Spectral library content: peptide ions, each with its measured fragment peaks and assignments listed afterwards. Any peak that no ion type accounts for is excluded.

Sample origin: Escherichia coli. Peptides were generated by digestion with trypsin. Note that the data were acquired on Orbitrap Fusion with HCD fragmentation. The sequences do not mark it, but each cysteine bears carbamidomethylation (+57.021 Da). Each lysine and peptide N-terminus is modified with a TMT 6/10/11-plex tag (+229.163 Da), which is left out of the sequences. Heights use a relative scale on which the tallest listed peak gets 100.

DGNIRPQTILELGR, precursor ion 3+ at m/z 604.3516
158.092 ... 21 <y1-17>
175.118 ... 40 <y1>
215.113 ... 21 <y2-17>
345.203 ... 19 <b1>
345.223 ... 29 <y3>
393.229 ... 26 <b5(2+)>
456.259 ... 21 <y4-18>
516.267 ... 34 <b3>
598.685 ... 20 <prec-17(3+)>
612.851 ... 28 <b9(2+)>
669.394 ... 23 <b10(2+)>
733.918 ... 61 <b11(2+)>
734.417 ... 100 <b11(2+)+i>
801.482 ... 19 <y7>
1026.590 ... 41 <y9>
1027.594 ... 45 <y9+i>
Match confidence: 99%

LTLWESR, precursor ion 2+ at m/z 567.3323
112.087 ... 4 <imm(R-17)>
158.092 ... 16 <y1-17>
159.092 ... 21 <imm(W)>
175.119 ... 35 <y1>
244.140 ... 4 <y2-18>
245.124 ... 17 <y2-17>
262.151 ... 100 <y2>
315.266 ... 17 <a1>
316.129 ... 5 <WE internal>
343.260 ... 23 <b1>
444.308 ... 32 <b2>
529.397 ... 9 <a3>
539.382 ... 6 <b3-18>
557.392 ... 59 <b3>
558.327 ... 22 <prec-18(2+)>
560.246 ... 6 <y4-17>
577.273 ... 8 <y4>
690.356 ... 9 <y5>
715.475 ... 14 <a4>
743.468 ... 36 <b4>
791.404 ... 33 <y6>
844.518 ... 11 <a5>
872.513 ... 52 <b5>
959.546 ... 6 <b6>
Match confidence: 99%